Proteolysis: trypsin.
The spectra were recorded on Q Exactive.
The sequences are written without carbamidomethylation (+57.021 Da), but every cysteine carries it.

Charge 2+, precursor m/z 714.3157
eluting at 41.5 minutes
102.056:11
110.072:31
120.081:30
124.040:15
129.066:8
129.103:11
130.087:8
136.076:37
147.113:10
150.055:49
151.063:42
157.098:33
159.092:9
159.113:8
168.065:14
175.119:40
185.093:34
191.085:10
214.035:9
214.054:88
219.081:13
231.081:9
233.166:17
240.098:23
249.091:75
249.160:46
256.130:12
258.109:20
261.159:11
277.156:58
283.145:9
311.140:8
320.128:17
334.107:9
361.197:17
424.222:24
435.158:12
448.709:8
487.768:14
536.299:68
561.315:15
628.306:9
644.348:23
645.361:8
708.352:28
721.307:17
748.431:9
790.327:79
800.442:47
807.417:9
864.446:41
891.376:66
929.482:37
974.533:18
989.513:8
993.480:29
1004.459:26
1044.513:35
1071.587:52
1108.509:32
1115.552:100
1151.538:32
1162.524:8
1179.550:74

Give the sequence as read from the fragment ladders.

In neutral form, the 2+ precursor at m/z 714.3157 has a mass of 1426.617 Da.

Start at 19.018 (water plus a proton) and follow the y series from the C-terminus:
y1 175.119: +156.101 = R
y2 361.197: +186.078 = W
y4 561.315: +200.118 = maybe L/I + S, or T + V; order not shown
y5 708.352: +147.037 = M(+15.99)
y6 807.417: +99.065 = V
y7 864.446: +57.029 = G
y8 993.480: +129.034 = E
y9 1108.509: +115.029 = D
y10 1179.550: +71.041 = A
Remaining mass between the last y ion and MH+: 248.07 = maybe M(+15.99) + T; order not shown

We read the b series from the N-terminus, starting from a proton (1.007):
b2 249.091: +248.084 = maybe M(+15.99) + T; order not shown
b3 320.128: +71.037 = A
b4 435.158: +115.030 = D

What the steps support is <gap 248.084>ADEGVM[+15.9949]<gap 200.118>WR; they leave the rest open.

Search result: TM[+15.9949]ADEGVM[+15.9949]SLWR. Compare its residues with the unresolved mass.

- TM[+15.9949]: calculated 248.083, observed 248.084
- SL: calculated 200.116, observed 200.118
Total: 1426.622 Da calculated, 1426.617 Da from the precursor.

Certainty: confident, 99%
Annotation: {"1115.55": "y10-64", "249.09": "b2", "1179.55": "y10", "800.44": "y7-64", "864.45": "y7", "175.12": "y1", "929.48": "y8-64", "1044.51": "y9-64", "185.09": "b2-64", "1108.51": "y9", "993.48": "y8", "708.35": "y5", "644.35": "y5-64", "320.13": "b3", "361.20": "y2", "561.32": "y4", "256.13": "b3-64", "435.16": "b4", "102.06": "imm E", "231.08": "b2-18", "334.11": "int. M[+15.9949]AD", "159.09": "imm W", "807.42": "y6", "1162.52": "y10-17"}